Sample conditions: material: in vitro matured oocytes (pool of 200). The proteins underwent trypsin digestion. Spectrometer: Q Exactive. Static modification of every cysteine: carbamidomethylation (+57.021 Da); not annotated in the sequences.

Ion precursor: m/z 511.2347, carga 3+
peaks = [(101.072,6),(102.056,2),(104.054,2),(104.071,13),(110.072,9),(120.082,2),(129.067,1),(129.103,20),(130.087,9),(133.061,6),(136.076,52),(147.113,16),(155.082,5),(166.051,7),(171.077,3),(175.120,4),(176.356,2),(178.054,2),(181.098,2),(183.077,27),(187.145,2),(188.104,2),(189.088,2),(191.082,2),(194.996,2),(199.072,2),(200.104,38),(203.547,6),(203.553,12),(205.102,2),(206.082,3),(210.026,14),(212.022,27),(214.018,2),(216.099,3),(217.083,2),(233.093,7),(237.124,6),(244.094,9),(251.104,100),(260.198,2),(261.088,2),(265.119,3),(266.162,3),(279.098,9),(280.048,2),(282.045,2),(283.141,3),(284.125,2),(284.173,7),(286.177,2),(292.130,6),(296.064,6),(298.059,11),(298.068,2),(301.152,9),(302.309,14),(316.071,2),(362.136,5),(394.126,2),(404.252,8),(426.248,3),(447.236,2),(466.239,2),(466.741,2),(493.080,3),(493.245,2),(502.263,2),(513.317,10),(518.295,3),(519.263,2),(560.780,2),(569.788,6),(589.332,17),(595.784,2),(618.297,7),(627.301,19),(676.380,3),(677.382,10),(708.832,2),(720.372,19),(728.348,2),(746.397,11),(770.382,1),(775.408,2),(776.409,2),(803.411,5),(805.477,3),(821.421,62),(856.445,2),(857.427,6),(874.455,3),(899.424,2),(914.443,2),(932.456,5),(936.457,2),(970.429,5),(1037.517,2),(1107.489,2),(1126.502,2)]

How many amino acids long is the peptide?
12 amino acid residues.

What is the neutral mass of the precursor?
Mass (neutral) 1530.682 Da, computed as (m/z − 1.00728) × 3.

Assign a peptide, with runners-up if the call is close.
{"DYDTYQGNKYHK": "99%"}

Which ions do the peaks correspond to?
immonium Q at 101.072, immonium H at 110.072, y1-H2O at 129.103, y1-NH3 at 130.087, immonium Y at 136.076, y1 at 147.113, a2 at 251.104, b2-H2O at 261.088, y2-H2O at 266.162, b2 at 279.098, y2 at 284.173, b3 at 394.126, y3 at 447.236, y8++ at 519.263, y9-H2O++ at 560.780, y9++ at 569.788, y10-H2O++ at 618.297, y10++ at 627.301, y11++ at 708.832, y6 at 746.397, y7-NH3 at 857.427, y7 at 874.455, y8 at 1037.517